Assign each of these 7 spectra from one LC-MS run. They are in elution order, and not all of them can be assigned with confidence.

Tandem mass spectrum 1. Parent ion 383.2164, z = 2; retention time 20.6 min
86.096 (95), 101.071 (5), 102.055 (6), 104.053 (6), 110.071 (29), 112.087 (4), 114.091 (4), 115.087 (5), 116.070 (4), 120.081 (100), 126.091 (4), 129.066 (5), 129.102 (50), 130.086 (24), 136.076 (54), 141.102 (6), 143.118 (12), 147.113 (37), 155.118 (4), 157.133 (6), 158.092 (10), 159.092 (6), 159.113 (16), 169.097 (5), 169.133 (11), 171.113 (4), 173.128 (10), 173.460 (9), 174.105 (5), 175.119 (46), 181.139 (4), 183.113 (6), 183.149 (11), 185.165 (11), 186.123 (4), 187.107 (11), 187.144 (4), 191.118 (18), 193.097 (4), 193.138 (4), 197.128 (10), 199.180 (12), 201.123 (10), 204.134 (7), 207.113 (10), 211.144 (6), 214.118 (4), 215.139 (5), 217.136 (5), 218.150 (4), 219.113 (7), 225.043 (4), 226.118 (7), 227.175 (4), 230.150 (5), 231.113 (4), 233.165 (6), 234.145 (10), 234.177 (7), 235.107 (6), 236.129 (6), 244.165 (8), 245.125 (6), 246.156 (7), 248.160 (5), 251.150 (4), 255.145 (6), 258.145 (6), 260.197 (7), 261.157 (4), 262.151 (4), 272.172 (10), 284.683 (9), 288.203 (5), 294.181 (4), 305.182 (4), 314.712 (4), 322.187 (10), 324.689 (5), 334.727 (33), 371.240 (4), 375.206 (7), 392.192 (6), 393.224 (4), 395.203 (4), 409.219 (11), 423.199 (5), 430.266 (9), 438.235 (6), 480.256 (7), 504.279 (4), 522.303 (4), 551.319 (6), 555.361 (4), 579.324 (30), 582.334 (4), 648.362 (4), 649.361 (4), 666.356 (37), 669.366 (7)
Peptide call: unknown

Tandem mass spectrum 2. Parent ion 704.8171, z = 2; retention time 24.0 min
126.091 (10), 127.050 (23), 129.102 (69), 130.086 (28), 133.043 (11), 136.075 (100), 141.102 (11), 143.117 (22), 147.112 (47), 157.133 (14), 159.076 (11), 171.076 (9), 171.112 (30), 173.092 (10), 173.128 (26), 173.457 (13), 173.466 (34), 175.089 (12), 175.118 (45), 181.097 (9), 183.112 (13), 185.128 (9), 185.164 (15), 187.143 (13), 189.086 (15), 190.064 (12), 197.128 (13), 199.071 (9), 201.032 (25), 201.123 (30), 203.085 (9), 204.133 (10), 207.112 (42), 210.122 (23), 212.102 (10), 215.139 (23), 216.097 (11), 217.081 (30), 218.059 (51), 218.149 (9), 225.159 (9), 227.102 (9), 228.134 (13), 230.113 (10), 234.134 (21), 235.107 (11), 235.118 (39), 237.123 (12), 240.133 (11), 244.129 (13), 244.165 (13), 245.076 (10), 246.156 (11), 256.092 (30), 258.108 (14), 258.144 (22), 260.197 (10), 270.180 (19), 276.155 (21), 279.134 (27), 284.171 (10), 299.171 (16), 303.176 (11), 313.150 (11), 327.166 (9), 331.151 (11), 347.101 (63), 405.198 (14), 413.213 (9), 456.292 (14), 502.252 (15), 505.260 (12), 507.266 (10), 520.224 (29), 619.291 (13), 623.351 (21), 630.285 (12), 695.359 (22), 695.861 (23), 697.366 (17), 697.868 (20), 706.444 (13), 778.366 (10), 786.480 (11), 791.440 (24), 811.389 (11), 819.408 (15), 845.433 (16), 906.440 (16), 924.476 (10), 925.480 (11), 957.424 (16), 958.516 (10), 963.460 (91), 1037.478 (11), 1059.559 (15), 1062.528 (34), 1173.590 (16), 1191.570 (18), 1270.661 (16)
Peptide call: unassigned

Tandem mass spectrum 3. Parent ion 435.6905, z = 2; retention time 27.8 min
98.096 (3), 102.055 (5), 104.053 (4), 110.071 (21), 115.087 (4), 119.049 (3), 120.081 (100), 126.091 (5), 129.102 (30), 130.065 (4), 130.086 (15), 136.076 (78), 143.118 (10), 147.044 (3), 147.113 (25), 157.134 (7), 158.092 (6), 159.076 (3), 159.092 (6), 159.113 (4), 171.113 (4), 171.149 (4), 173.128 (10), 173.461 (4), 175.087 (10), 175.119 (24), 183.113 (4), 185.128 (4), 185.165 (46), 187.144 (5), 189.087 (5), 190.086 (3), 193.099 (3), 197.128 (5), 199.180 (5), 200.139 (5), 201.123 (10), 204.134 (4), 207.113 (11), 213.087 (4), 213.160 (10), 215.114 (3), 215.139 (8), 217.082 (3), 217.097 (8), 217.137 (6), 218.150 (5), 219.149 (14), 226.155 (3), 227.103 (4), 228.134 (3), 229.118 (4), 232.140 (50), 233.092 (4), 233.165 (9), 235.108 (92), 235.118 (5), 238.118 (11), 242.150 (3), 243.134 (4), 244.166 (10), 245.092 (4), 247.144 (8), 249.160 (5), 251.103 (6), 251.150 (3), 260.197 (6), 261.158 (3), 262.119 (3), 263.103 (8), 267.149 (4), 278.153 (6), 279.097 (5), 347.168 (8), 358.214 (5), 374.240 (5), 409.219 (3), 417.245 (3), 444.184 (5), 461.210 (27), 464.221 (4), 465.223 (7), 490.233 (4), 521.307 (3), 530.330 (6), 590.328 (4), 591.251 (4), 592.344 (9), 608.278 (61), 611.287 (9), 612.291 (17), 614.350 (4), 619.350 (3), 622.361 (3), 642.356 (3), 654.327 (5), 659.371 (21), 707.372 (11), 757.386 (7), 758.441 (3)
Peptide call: DFFNDGR 85%; alternatively other 15%
Mods: none
Share of listed intensity explained: 37%
Marked peaks: 120.081 -> immonium F, 158.092 -> y1-NH3+, 175.119 -> y1+, 215.114 -> y2-NH3+, 232.140 -> y2+, 235.108 -> a2+, 245.092 -> b2-H2O+, 263.103 -> b2+, 347.168 -> y3+, 444.184 -> y4-NH3+, 461.210 -> y4+, 591.251 -> y5-NH3+, 608.278 -> y5+

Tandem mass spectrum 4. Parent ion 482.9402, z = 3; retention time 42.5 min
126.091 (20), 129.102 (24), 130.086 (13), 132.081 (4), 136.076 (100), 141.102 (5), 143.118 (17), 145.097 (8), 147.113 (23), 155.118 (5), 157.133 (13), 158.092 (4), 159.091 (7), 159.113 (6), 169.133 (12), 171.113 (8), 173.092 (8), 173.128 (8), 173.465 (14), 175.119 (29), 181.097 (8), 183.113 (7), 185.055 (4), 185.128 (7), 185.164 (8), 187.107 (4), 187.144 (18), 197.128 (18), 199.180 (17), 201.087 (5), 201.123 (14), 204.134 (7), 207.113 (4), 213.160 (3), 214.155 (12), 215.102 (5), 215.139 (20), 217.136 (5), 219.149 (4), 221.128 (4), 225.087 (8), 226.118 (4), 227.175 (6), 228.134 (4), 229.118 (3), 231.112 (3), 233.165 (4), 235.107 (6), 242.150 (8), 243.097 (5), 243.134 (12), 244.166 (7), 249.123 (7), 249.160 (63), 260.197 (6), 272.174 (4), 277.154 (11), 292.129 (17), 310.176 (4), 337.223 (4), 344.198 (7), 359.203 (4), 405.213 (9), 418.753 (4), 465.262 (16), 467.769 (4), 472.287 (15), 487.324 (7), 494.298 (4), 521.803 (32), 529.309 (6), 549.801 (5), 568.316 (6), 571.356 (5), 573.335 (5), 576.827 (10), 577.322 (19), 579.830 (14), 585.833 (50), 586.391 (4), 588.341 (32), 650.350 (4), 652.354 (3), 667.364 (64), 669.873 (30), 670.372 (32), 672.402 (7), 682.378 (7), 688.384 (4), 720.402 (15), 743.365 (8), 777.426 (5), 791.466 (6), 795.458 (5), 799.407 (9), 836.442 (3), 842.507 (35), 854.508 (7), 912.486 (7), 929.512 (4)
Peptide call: IYQIIEEINRR 95%
Mods: none
Share of listed intensity explained: 36%
Marked peaks: 136.076 -> immonium Y, 158.092 -> y1-NH3+, 175.119 -> y1+, 249.160 -> a2+, 277.154 -> b2+, 344.198 -> y5++, 405.213 -> b3+, 465.262 -> y7++, 521.803 -> y8++, 576.827 -> y9-H2O++, 577.322 -> y9-NH3++, 585.833 -> y9++, 667.364 -> y10++, 799.407 -> y6-NH3+, 912.486 -> y7-NH3+, 929.512 -> y7+

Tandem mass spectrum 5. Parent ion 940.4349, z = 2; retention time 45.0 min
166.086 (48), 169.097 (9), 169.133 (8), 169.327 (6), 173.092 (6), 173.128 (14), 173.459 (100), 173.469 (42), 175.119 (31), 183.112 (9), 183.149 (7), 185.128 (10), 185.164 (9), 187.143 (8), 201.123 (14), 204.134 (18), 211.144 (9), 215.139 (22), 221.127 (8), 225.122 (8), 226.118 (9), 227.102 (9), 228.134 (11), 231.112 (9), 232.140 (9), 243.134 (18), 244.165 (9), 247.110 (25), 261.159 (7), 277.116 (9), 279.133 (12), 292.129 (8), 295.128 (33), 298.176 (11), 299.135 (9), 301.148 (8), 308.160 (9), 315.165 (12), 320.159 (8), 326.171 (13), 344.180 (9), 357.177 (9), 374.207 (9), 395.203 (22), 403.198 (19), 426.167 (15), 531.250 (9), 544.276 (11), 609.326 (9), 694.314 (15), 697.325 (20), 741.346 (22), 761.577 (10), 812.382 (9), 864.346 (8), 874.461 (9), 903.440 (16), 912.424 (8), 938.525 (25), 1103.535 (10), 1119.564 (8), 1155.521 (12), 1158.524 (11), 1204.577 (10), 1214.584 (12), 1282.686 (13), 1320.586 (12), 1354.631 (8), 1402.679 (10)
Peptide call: not identified

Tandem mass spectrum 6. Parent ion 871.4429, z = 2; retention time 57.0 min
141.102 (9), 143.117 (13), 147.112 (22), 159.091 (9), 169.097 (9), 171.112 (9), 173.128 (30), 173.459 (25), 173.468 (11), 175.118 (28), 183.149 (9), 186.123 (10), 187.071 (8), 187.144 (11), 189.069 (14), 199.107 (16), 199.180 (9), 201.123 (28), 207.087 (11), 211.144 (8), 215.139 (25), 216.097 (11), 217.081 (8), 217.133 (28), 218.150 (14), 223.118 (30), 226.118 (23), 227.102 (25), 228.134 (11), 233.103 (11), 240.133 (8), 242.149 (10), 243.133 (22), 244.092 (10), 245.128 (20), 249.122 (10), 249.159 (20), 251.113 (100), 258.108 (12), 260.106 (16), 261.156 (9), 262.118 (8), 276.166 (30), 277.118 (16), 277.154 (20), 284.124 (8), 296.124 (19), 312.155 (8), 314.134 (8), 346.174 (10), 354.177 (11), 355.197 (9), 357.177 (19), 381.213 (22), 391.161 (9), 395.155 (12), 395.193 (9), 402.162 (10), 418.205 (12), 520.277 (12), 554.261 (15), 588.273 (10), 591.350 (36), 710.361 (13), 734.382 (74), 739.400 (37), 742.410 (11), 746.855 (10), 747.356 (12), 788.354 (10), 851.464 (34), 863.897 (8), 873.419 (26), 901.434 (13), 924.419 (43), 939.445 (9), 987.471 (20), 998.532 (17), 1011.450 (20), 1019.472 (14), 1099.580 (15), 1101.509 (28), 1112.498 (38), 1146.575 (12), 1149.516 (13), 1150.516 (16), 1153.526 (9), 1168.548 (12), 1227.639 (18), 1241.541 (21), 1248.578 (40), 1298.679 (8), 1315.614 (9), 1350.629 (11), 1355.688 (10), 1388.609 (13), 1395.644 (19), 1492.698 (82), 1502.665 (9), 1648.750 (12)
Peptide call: none found

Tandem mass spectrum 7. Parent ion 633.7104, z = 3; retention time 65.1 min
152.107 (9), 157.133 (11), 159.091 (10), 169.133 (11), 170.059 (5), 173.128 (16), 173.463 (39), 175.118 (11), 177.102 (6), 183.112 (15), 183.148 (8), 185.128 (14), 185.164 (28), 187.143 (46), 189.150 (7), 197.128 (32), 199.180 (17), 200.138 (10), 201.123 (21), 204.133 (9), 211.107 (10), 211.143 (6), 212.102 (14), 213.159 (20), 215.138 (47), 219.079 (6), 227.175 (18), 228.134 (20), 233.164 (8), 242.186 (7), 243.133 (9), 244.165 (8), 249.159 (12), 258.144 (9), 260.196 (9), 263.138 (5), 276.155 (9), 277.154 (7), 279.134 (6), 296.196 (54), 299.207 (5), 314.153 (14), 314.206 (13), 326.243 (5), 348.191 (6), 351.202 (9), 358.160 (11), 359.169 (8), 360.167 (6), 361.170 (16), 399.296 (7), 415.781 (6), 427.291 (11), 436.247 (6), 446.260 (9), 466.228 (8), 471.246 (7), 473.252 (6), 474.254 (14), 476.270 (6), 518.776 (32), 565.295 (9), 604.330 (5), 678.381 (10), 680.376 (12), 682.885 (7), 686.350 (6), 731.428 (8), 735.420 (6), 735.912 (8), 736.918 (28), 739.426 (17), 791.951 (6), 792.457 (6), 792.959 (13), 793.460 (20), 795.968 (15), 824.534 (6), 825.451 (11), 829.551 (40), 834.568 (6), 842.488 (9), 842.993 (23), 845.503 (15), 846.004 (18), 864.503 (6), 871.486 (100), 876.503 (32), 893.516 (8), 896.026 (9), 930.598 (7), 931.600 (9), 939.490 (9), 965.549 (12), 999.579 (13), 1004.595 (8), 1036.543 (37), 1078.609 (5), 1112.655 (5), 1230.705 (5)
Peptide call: unidentified
Part of the spectrum fits: LNPNFLVDFGK [z=2] - 204.133 -> y2+, 228.134 -> b2+, 351.202 -> y3+, 466.228 -> y4+, 565.295 -> y5+, 678.381 -> y6+, 825.451 -> y7+, 939.490 -> y8+, 1036.543 -> y9+

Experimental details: Cecal microbial cells incubated anaerobically at 37 °C in 10-fold diluted Gifu medium with 4 g/l inulin or U-13C-inulin; proteins trypsin-digested; label-free DDA LC-MS/MS on Orbitrap Fusion. Proteins were proteolysed with trypsin. Instrument: Orbitrap Fusion; fragmentation: HCD.